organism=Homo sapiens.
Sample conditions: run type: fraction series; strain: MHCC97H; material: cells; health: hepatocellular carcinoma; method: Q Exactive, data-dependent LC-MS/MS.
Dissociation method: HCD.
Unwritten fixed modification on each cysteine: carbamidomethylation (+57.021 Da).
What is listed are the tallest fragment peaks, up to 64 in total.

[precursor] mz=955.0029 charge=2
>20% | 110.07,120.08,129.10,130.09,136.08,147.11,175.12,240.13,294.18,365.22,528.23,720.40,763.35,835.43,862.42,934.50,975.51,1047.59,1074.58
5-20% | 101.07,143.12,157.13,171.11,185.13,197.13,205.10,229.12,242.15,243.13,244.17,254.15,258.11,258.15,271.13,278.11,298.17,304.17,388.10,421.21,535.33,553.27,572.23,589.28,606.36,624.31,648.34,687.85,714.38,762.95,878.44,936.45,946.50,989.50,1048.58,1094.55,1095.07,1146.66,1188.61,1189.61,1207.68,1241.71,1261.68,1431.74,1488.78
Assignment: KEYGGLDVLVN[Deamidated]NAGIAFK
Reliability: firm, 98%
Mods: deamidation on N11; Elemental formula: C87H137N21O27; Monoisotopic mass: 1907.9993 Da; Bonds covered: 13 of 17; From protein: Carbonyl reductase [NADPH] 1 (CBR1, P16152); Location: 79-96; Measured neutral mass: 1907.991 Da
Fragment annotation: y1 147.11, y2 294.18, y3 365.22, y5 535.33, y6 606.36, y7 720.40, y8 835.43, y9 934.50, y10 1047.59, y11 1146.66, y12 1261.68, y15 1488.78, b2 258.15, b3 421.21, b6 648.34, b8 862.42, b9 975.51, b10 1074.58, b11 1189.61, b13^2 687.85, y1-H2O 129.10, y1-NH3 130.09, b2-H2O 240.13, precursor-NH3^2 946.50, int GL-CO 143.12, int IA-CO 157.13, int GL 171.11, int IA 185.13, int LD 229.12, int AGI 242.15, int YGG 278.11, immonium F 120.08, immonium Y 136.08